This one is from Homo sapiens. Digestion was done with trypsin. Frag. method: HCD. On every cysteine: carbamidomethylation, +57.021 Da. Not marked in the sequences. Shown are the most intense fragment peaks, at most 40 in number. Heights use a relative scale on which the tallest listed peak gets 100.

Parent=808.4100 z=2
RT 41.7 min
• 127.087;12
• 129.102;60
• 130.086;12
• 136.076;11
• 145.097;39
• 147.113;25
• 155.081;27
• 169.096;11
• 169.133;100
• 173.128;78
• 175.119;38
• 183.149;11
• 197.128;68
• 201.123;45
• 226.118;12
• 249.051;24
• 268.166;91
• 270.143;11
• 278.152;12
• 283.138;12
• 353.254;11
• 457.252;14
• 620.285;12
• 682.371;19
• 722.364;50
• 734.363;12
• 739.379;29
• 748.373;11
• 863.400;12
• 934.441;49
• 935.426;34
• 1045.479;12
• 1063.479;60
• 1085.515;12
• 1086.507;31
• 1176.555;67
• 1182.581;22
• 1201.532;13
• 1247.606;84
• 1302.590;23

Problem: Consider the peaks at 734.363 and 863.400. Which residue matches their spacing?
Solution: The spacing of 129.037 matches glutamate (E), whose residue mass is 129.043.

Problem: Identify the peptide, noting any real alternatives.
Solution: TAPVALEAENRGEMK (prob. 99%)

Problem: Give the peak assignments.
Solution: 268.166 (int(APV)), 1247.606 (y_11), 1176.555 (y_10), 1063.479 (y_9), 129.102 (y_1-H2O), 722.364 (y_13++), 934.441 (y_8), 145.097 (a_2), 155.081 (b_2-H2O), 147.113 (y_1), 682.371 (b_7), 130.086 (y_1-NH3), 278.152 (y_2), 1045.479 (y_9-H2O), 863.400 (y_7), 734.363 (y_6), 270.143 (b_3)

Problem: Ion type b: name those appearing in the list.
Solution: b3 and b7.

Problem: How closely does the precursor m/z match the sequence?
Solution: Theoretical m/z = 808.4091, thus error = +1.2 ppm.

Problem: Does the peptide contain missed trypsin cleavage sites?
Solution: The missed-cleavage count is 1, with no cut after R11.